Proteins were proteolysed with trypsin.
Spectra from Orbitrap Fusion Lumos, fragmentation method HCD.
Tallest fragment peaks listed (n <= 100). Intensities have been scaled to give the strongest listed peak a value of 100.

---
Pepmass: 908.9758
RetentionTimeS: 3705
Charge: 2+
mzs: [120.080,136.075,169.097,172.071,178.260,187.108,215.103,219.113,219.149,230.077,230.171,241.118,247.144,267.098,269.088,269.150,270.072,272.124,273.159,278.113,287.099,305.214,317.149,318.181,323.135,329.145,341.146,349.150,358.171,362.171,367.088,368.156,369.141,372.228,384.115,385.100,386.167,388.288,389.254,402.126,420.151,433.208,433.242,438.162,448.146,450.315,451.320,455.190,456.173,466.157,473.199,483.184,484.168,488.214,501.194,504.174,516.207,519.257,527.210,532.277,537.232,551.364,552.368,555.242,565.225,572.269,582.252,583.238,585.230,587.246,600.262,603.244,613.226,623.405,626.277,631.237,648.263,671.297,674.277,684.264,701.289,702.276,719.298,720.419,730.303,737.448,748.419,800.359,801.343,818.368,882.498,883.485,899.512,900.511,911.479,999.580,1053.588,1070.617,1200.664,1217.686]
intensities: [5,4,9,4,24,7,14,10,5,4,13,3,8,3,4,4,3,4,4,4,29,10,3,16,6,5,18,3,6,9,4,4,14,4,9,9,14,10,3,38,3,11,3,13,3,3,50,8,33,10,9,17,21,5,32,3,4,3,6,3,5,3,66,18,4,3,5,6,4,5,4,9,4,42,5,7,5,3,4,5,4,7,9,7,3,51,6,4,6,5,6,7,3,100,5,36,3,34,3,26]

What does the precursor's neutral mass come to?
The calculation (m/z − 1.00728) × 2 returns 1815.937 Da.

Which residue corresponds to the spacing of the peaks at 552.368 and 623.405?
Measured gap 71.037 versus residue mass 71.037: a match to alanine (A).

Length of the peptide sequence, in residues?
The peptide has 14 residues.

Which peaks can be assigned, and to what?
900.51: y5 | 552.37: y2 | 737.45: y4 | 451.32: y1 | 623.41: y3 | 402.13: int. DGND | 999.58: y6 | 1070.62: y7 | 501.19: b5 | 287.10: int. DGN | 1217.69: y8 | 484.17: b5-NH3 | 483.18: b5-H2O | 318.18: int. VFA | 386.17: b4 | 369.14: b4-NH3 | 215.10: b2 | 433.21: int. DVFA | 219.11: int. FA | 305.21: whole tag | 473.20: a5 | 362.17: int. DVF | 247.14: int. VF | 883.49: y5-NH3 | 187.11: a2 | 720.42: y4-NH3 | 801.34: b8-NH3 | 358.17: a4 | 882.50: y5-H2O | 583.24: b6-NH3 | 582.25: b6-H2O | 219.15: int. VF-CO | 818.37: b8 | 120.08: imm(F) | 329.15: int. NDV | 800.36: b8-H2O | 278.11: int. YN | 600.26: b6 | 230.08: int. ND | 172.07: int. GN | 368.16: b4-H2O | 136.08: imm(Y) | 272.12: b3 | 730.30: b7-NH3 | 349.15: int. YNA | 572.27: a6 | 1200.66: y8-NH3 | 1053.59: y7-NH3

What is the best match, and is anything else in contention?
VDGNDVFAVYNATK[+304.2071] [very strong]

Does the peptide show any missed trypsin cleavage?
It has none.

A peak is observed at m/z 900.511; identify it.
m/z 900.511, ion y5, the last 5 residues (YNATK), charge 1+.

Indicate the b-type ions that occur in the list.
b2, b3, b4, b5, b6 and b8.